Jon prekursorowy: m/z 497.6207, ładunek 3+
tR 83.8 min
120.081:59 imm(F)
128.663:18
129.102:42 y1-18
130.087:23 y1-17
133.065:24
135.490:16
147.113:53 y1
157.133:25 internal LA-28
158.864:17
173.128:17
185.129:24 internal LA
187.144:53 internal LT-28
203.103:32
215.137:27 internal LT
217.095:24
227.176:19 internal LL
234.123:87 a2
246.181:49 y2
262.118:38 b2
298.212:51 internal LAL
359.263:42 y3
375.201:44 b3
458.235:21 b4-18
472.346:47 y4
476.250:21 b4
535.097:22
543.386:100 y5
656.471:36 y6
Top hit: NFLTEETLALLVK [99%]
Mods: none
Theoretical neutral mass: 1489.8392 Da
Bond coverage: 9 of 12
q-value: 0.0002
From protein: Glucose-6-phosphate isomerase (ASPBRDRAFT_43188, A0A1L9UJF7)
Protein positions: 63-75
Species: Aspergillus brasiliensis
Precursor neutral mass: 1489.840 Da
Order taken from the database: N1-F2, E5-T7

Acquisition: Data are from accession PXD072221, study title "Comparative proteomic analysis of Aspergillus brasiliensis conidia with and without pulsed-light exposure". Organism of origin: Aspergillus brasiliensis CBS 101740. Conditions of this sample: strain: CBS 101740; material: conidia; treatment: untreated control; dose: 0 J/cm2. Protease for the digest: trypsin. Note that the instrument was Q Exactive HF.